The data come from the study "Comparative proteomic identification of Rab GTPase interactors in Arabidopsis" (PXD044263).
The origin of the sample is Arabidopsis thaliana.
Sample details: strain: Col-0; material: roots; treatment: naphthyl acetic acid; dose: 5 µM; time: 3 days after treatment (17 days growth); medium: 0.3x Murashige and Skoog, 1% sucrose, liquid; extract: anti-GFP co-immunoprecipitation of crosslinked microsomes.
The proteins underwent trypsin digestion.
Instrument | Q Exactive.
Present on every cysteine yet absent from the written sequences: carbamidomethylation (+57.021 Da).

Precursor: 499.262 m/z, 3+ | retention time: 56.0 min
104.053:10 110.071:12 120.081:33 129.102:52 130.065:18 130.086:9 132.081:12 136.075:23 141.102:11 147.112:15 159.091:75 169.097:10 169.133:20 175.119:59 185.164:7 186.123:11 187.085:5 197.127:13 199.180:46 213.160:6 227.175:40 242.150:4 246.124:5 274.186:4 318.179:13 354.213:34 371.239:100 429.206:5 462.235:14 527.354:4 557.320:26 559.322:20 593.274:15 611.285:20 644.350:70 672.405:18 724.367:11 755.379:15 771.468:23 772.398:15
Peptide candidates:
1. KSYTMLQSWPVR | 0.99
Modified residues: none | Calculated mass: 1494.7653 Da | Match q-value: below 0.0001 | Observed mass: 1494.764 Da
Identified fragments:
* 371.239 = y3
* 159.091 = Imm-W
* 644.350 = y5
* 175.119 = y1
* 354.213 = y3-NH3
* 557.320 = y4
* 136.075 = Imm-Y
* 611.285 = b5
* 169.133 = internal PV-CO
* 755.379 = y6-NH3
* 593.274 = b5-H2O
* 462.235 = b4-H2O
* 197.127 = internal PV
* 186.123 = y3^2
* 724.367 = b6
* 104.053 = Imm-M
* 242.150 = internal LQ
* 274.186 = y2